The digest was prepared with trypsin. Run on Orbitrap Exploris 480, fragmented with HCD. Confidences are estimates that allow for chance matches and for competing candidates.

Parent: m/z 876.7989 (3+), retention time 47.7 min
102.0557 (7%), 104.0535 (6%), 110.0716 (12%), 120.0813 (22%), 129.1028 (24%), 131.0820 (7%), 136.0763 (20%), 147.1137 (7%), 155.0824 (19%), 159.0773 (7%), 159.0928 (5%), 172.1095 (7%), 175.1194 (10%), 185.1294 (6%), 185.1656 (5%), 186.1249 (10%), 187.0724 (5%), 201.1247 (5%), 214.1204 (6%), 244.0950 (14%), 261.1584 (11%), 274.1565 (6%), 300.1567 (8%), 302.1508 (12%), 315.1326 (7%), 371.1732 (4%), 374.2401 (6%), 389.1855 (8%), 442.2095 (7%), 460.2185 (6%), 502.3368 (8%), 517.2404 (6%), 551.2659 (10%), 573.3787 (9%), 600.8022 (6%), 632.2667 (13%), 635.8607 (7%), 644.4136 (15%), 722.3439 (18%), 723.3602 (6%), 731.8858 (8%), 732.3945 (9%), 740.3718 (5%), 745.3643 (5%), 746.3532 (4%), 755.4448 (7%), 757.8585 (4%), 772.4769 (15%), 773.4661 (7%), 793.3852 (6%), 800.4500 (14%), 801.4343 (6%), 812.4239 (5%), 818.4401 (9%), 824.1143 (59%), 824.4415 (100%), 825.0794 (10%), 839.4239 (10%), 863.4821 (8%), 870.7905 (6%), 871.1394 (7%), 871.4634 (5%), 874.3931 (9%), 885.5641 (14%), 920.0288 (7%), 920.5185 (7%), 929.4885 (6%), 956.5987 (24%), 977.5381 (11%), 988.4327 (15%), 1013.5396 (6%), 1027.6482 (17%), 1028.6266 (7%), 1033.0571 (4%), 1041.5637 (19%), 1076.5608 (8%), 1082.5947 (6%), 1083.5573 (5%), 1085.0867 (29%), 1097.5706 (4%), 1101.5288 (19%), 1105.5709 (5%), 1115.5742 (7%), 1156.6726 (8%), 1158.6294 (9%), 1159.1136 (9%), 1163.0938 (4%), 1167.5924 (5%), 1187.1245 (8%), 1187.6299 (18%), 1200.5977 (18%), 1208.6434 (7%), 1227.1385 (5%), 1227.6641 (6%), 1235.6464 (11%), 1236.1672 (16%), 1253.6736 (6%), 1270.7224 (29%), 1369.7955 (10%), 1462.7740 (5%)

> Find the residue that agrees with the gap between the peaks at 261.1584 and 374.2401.
gap=113.0817; residue=leucine or isoleucine (L/I); residue mass=113.0841

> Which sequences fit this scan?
{"GTPGFSGADLENLVNEAALQAAKLNK": "high"}

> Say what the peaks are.
102.0557 (imm E); 120.0813 (imm F); 129.1028 (y1-H2O); 131.0820 (y2++); 147.1137 (y1); 159.0773 (b2); 244.0950 (internal GAD); 261.1584 (y2); 300.1567 (internal ADL); 302.1508 (internal PGF); 315.1326 (internal NEA); 374.2401 (y3); 389.1855 (internal PGFS); 442.2095 (b5-H2O); 460.2185 (b5); 502.3368 (y4); 517.2404 (internal PGFSGA); 573.3787 (y5); 635.8607 (y12++); 644.4136 (y6); 755.4448 (y7-NH3); 772.4769 (y7); 863.4821 (y16++); 870.7905 (precursor-H2O+++); 885.5641 (y8); 920.0288 (y17++); 956.5987 (y9); 977.5381 (y18++); 1027.6482 (y10); 1033.0571 (y20-NH3++); 1041.5637 (y20++); 1076.5608 (y21-NH3++); 1085.0867 (y21++); 1156.6726 (y11); 1158.6294 (y22++); 1187.1245 (y23++); 1187.6299 (y23++ 13C); 1227.1385 (y24-NH3++); 1235.6464 (y24++); 1253.6736 (y12-NH3); 1270.7224 (y12); 1369.7955 (y13)

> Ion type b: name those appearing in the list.
b2 and b5.